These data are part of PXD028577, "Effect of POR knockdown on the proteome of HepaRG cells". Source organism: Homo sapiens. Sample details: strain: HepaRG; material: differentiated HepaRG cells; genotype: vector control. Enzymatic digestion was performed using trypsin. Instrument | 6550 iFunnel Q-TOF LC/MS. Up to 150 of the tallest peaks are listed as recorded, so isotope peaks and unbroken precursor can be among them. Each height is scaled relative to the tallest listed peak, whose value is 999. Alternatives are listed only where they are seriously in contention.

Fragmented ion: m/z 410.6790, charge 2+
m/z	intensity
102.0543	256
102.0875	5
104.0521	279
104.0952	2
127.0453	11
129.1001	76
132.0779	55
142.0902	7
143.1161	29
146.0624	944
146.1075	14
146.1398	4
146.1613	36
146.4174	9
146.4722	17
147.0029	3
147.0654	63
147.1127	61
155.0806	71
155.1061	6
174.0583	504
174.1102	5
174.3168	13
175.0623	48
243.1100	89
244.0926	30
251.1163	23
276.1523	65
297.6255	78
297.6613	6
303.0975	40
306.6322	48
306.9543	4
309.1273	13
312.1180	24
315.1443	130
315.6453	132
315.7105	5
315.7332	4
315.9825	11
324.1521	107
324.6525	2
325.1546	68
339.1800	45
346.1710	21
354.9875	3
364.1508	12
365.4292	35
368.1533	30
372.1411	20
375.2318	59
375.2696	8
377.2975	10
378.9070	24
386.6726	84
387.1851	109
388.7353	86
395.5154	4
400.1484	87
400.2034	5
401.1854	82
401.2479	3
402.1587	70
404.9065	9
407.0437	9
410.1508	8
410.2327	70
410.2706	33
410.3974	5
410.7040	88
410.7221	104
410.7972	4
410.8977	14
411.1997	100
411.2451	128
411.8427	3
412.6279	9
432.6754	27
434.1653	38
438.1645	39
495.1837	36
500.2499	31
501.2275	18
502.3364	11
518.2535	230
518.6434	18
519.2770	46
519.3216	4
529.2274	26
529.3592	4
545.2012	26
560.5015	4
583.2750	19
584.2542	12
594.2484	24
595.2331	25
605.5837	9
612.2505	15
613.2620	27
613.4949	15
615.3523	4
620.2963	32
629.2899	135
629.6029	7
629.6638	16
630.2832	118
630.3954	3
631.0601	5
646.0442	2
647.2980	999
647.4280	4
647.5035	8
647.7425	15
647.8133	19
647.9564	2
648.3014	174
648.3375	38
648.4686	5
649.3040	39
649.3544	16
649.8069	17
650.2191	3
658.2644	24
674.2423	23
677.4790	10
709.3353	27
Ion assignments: 147.11: y1+ +K, 276.15: y2+ +E, 647.30: y6+, 324.15: y6++, 174.06: b1+ +(ac)-M, 545.20: b5+, 674.24: b6+ +E, 629.29: y6-H2O+, 315.14: y6-H2O++, 146.06: a1+, 244.09: internal DQ, 102.05: immonium E, 104.05: immonium M, 175.06: b1+ iso1, 324.65: y6++ iso1
Proposed sequence: (ac)-MADQGEK
ID confidence: 0.50
Observed mass: 819.343 Da